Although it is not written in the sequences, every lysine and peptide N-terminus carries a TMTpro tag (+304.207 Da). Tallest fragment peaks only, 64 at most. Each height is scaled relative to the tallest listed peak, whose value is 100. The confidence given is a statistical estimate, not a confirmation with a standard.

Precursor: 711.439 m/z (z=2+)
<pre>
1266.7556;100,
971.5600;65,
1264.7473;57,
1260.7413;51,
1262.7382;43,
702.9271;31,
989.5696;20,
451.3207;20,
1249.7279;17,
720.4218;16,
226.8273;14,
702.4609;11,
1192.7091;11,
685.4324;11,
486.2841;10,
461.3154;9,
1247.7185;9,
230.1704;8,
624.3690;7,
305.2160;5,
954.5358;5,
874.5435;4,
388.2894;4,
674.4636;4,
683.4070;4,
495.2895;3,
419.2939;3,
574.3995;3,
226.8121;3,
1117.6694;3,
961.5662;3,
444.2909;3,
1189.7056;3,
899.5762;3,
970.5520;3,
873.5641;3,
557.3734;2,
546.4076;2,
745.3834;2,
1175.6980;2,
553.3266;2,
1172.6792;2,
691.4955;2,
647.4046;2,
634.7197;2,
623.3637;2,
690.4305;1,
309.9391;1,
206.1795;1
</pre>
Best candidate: RIQPGDK
Estimated confidence: 0.95
Elemental formula: C50[13C]14H110N14[15N]4O17; Calculated mass: 1420.8647 Da; Intensity explained: 34%; Backbone bonds with an ion: 5 of 6; Stretches of unproven order: G5-D6
Labelled peaks:
451.3207: y1
623.3637: y3
720.4218: y4
961.5662: y6
461.3154: b1
574.3995: b2
702.4609: b3
971.5600: b6
486.2841: b6++
557.3734: b2-NH3
685.4324: b3-NH3
954.5358: b6-NH3
546.4076: a2
674.4636: a3
702.9271: prec-NH3++
305.2160: tag ion

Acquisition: Digestion protease: trypsin. Note that the instrument was Orbitrap Fusion Lumos.